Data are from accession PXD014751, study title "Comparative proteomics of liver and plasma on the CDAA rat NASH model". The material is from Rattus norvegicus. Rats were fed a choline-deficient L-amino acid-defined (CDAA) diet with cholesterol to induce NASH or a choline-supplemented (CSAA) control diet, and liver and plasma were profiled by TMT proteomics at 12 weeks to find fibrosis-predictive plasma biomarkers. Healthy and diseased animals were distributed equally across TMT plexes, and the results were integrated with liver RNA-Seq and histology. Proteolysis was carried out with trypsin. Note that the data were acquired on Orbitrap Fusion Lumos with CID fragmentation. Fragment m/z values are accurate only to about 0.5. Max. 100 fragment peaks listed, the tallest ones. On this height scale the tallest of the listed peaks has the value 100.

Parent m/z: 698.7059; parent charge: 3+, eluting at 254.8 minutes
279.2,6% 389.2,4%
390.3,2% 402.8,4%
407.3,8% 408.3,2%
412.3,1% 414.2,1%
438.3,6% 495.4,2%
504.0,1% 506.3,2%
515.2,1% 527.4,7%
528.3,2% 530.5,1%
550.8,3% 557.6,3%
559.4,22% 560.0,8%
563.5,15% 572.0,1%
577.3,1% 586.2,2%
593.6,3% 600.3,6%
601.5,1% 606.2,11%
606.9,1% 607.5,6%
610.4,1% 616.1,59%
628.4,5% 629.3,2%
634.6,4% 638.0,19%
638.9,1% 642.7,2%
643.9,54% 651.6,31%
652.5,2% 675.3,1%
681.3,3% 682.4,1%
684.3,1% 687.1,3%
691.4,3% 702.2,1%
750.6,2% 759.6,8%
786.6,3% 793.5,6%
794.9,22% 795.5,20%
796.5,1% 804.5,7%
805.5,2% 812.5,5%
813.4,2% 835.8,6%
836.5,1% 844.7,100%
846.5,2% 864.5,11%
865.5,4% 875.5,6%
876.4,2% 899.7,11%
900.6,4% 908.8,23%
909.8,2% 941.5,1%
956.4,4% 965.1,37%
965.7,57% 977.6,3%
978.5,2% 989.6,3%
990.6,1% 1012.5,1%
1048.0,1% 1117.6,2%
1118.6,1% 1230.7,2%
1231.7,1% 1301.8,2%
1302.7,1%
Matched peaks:
279.2: y2
407.3: y3
408.3: y3+i
506.3: y4
559.4: b9^2 or y5-H2O
616.1: b10^2
651.6: b11^2
691.4: b5
759.6: b13^2
793.5: y7
794.9: b14^2
804.5: b6
805.5: b6+i
844.7: b15^2
846.5: y8-H2O
864.5: y8
865.5: y8+i
875.5: b7
876.4: b7+i
899.7: b16-H2O^2
908.8: b16^2
965.1: b17^2
977.6: y9
978.5: y9+i
989.6: b8
990.6: b8+i
1117.6: b9
1118.6: b9+i
1230.7: b10
1231.7: b10+i
1301.8: b11
1302.7: b11+i
Rank 1: [TMT6plex]-AFAGDIANQLATDAVQIF
ID confidence: 0.90
Elemental formula: C92[13C]4H149N22[15N]O29 | Calculated monoisotopic mass: 2093.0996 Da | Error: -1.8 ppm | Share of listed intensity explained: 56% | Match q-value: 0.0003 | Taxon: Rattus norvegicus | Precursor neutral mass: 2093.096 Da | Order not fixed by the main ion series: A1-D5, T12-D13